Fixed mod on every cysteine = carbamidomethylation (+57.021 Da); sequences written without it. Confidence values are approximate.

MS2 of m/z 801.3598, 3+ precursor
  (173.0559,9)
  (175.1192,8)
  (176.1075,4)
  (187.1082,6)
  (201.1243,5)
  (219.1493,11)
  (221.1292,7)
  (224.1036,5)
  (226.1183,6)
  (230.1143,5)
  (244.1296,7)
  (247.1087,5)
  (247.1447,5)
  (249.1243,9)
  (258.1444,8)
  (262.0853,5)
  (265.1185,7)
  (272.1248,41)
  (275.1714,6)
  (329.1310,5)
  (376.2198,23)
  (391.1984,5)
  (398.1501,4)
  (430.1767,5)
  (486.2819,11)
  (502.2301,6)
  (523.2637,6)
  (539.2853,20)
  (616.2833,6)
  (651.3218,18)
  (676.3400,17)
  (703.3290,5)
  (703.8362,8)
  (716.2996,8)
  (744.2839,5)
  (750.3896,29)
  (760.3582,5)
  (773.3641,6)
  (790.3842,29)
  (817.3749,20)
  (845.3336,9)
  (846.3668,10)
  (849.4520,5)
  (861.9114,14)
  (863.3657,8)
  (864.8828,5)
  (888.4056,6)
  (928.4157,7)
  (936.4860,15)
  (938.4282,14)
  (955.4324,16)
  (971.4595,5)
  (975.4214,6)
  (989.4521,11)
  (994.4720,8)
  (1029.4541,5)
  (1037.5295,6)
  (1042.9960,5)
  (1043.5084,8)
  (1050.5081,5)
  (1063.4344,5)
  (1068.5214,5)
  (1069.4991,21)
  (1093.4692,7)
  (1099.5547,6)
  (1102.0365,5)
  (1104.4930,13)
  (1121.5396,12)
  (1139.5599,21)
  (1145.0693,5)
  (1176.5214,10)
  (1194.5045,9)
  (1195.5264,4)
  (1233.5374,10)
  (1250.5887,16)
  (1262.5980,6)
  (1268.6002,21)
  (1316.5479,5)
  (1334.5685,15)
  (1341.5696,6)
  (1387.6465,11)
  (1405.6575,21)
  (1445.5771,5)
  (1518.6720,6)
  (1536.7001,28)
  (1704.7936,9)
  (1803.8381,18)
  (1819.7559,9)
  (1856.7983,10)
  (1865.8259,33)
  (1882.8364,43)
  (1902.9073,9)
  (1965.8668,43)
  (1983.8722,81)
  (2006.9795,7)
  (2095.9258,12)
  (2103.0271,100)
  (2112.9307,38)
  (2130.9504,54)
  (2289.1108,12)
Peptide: no reliable match
Neutral mass: 2401.058 Da

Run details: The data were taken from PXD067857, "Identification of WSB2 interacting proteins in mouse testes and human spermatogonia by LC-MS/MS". The study covers Homo sapiens and Mus musculus. The proteins had been digested by trypsin. Acquisition was done on Orbitrap Fusion Lumos. Processing: isotope clusters collapsed and converted to charge 1; other peaks left as measured.